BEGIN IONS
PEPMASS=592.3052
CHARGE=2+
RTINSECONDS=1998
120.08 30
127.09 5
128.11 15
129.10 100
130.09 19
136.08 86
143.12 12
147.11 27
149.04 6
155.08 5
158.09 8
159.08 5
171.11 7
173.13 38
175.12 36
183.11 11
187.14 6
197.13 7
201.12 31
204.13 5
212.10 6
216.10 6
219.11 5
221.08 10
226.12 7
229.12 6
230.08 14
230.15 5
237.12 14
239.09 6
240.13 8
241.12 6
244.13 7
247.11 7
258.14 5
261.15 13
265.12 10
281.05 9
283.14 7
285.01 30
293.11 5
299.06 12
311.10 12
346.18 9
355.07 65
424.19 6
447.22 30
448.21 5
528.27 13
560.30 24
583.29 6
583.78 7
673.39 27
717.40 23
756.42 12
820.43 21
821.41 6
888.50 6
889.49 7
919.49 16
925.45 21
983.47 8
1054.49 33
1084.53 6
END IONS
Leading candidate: VTYM[Oxidation]LIGENK (99%)
Modifications: oxidation on M4; Chemical formula: C52H86N12O17S; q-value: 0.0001; Neutral mass: 1182.596 Da; Residues whose order the peaks leave open: G7-E8
Explained peaks:
| m/z | ion |
|---|---|
| 129.10 | y1-H2O |
| 136.08 | Imm-Y |
| 173.13 | a2 |
| 201.12 | b2 |
| 447.22 | y4 |
| 147.11 | y1 |
| 673.39 | y6 |
| 560.30 | y5 |
| 820.43 | y7 |
| 130.09 | y1-NH3 |
| 919.49 | y8-CH4SO |
| 261.15 | y2 |
| 756.42 | y7-CH4SO |
| 183.11 | b2-H2O |
| 346.18 | b3-H2O |
| 983.47 | y8 |
| 583.78 | precursor-NH3^2 |
| 244.13 | y2-NH3 |
| 1084.53 | y9 |
| 424.19 | internal YM[Oxidation]L |

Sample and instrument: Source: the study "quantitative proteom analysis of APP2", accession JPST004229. The sample was prepared from Arabidopsis thaliana. Protein cleavage by trypsin. Recorded with HCD fragmentation (instrument: Orbitrap Exploris 480).